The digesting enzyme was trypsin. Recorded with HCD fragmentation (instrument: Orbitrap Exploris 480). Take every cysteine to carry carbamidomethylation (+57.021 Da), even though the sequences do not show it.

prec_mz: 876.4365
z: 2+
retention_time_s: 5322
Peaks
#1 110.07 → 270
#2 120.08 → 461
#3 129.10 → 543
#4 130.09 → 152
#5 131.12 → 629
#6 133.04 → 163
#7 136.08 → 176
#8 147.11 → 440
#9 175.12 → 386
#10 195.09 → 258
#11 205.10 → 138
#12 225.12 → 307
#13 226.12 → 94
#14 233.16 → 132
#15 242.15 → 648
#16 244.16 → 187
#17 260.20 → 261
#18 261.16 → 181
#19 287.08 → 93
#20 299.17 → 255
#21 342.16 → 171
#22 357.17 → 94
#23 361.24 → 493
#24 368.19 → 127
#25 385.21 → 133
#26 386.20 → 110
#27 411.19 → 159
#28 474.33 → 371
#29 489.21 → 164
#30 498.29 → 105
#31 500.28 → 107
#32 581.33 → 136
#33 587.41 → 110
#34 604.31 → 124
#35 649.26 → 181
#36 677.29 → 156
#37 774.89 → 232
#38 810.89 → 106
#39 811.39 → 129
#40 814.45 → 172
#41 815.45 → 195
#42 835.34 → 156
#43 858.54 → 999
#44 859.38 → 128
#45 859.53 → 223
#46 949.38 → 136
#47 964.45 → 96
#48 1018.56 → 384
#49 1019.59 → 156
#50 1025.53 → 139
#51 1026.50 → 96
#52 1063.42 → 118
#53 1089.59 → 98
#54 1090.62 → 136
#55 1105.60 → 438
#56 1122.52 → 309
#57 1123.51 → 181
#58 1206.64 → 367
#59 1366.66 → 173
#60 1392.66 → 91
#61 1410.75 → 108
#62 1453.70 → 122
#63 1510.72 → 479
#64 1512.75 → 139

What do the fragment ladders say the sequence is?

Converting the precursor at m/z 876.4365 (2+) to neutral mass gives 1750.858 Da.

From a start of water plus a proton (19.018), the y ions read from the C-terminal end:
y1 147.11: +128.09 = K
y2 260.20: +113.09 = L/I
y3 361.24: +101.04 = T
y4 474.33: +113.09 = L/I
y5 587.41: +113.08 = L/I
y? 858.54: +271.13 = a gap that may be D + R (this step gives no order)
y? 1018.56: +160.02 = C(+57.02)
y? 1105.60: +87.04 = S
y? 1206.64: +101.04 = T
y? 1366.66: +160.02 = C(+57.02)
y? 1453.70: +87.04 = S
y? 1510.72: +57.02 = G
Step from the last y ion to MH+: 241.15 = a gap that may be L/I + Q (this step gives no order)

With a proton (1.007) as the starting point, the b ladder from the N-terminus reads:
b2 242.15: +241.14 = a gap that may be L/I + Q (this step gives no order)
b3 299.17: +57.02 = G
b4 386.20: +87.03 = S

From these steps alone: {241.14}GSCTSC{271.13}LLTLK. L = Leu or Ile.

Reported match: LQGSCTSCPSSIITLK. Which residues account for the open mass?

LQ accounts for the 241.14 gap (calc. 241.143).
PSS accounts for the 271.13 gap (calc. 271.117).
Peptide mass: 1750.859 Da (calculated).

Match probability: 99%
What each peak is: y1 +K 147.11, y2 +L 260.20, y3 +T 361.24, y4 +I 474.33, y5 +I 587.41, y8 +PSS 858.54, y9 +C 1018.56, y10 +S 1105.60, y11 +T 1206.64, y12 +C 1366.66, y13 +S 1453.70, y14 +G 1510.72, b2 +LQ 242.15, b3 +G 299.17, b4 +S 386.20, y1-H2O 129.10, y1-NH3 130.09, y15-H2O++ 810.89, y15-NH3++ 811.39, b2-NH3 225.12, b4-H2O 368.19, internal-PSSII 498.29, imm C(cam) 133.04